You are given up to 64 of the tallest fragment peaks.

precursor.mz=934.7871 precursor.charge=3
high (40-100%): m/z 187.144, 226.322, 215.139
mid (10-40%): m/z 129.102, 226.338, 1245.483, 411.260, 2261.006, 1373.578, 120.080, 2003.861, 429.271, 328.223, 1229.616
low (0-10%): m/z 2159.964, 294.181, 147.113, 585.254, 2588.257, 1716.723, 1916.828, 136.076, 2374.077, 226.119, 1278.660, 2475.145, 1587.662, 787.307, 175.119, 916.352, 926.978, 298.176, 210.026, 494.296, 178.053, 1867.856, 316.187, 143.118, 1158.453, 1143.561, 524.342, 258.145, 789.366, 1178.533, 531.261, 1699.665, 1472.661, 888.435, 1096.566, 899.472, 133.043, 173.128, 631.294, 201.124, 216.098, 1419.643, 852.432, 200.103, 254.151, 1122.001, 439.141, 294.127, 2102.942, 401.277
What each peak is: {"147.113": "y1 +K", "294.181": "y2 +F", "585.254": "y4 +C(+57.02)M", "787.307": "y6 +SD", "916.352": "y7 +E", "1158.453": "y9 +NQ", "1245.483": "y10 +S", "1373.578": "y11 +K", "1472.661": "y12 +V", "1587.662": "y13 +D", "1716.723": "y14 +E", "1916.828": "y16 +SL", "2003.861": "y17 +S", "2102.942": "y18 +V", "2159.964": "y19 +G", "2261.006": "y20 +T", "2374.077": "y21 +L", "2475.145": "y22 +T", "2588.257": "y23 +L", "215.139": "b2 +TI", "328.223": "b3 +L", "429.271": "b4 +T", "129.102": "y1-H2O", "1122.001": "y20-H2O 2+", "1178.533": "y21-H2O 2+", "411.260": "b4-H2O", "524.342": "b5-H2O", "187.144": "a2", "401.277": "a4", "173.128": "int SL-CO", "201.124": "int SL", "258.145": "int TGV", "298.176": "int TLT-H2O", "316.187": "int TLT", "120.080": "Imm-F", "133.043": "Imm-C(cam)"}
Sequence: TILTLTGVSSLEDVKSNQESDC(+57.02)MFK - very high
PTMs: carbamidomethylation on C22
Monoisotopic mass: 2801.3463 Da
Error: -2.4 ppm
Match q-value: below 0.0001
Protein: Glycerol-3-phosphate phosphatase (Pgp, D3ZDK7)
Neutral mass: 2801.339 Da
Order not fixed by the main ion series: T1-I2, S10-L11, N17-Q18, S20-D21, C22-M23

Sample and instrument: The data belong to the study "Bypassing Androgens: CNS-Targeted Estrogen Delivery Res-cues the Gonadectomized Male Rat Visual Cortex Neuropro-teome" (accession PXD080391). The sample originates from Rattus norvegicus. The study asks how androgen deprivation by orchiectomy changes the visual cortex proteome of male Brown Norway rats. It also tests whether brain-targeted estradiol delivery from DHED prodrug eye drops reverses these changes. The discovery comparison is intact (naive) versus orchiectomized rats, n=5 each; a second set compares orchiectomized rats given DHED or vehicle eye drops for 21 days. Experimental condition: strain: Brown Norway; material: visual cortex; treatment: orchiectomy. Digestion of the proteins employed trypsin. The measurements were made on Orbitrap Exploris 480.